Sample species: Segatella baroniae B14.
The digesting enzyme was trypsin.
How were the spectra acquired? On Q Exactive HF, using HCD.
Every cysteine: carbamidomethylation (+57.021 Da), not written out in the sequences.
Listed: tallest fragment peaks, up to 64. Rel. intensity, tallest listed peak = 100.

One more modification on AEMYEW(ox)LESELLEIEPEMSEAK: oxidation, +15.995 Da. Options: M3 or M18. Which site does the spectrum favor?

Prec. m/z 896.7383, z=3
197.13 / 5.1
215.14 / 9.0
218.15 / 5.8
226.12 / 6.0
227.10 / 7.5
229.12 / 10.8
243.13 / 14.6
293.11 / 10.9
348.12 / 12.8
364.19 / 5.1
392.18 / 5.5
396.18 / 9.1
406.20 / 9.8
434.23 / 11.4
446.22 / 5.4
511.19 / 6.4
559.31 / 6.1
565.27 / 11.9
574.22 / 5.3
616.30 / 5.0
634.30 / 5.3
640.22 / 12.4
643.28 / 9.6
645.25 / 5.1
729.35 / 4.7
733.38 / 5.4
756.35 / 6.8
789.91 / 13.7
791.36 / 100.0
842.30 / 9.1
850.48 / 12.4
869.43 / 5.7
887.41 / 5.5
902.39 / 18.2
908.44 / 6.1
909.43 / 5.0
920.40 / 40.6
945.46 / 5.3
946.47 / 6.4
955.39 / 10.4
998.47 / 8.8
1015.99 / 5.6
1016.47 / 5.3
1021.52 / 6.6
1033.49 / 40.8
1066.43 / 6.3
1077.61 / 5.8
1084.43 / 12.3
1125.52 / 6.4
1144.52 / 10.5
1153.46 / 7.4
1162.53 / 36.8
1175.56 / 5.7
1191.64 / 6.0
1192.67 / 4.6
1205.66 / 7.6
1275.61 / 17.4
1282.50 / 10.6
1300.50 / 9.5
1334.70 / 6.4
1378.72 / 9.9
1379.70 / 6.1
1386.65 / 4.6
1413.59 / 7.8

The peptide is AEM(ox)YEW(ox)LESELLEIEPEMSEAK; the site is M3. It is M3, and not M18, that fits y7 at 791.36, y8 at 920.40 and y9 at 1033.49.

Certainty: highly likely
Peak annotations: 215.14 = internal LE-CO, 218.15 = y2, 227.10 = internal EP, 243.13 = internal LE, 293.11 = internal YE, 348.12 = b3, 396.18 = y7++, 434.23 = y4, 511.19 = b4, 565.27 = y5, 574.22 = internal PEMSE, 640.22 = b5, 645.25 = internal PEMSEA, 791.36 = y7, 842.30 = b6, 902.39 = y8-H2O, 920.40 = y8, 955.39 = b7, 1015.99 = y17-H2O++, 1016.47 = y9-NH3, 1033.49 = y9, 1066.43 = b8-H2O, 1084.43 = b8, 1144.52 = y10-H2O, 1153.46 = b9-H2O, 1162.53 = y10, 1275.61 = y11, 1282.50 = b10-H2O, 1300.50 = b10, 1413.59 = b11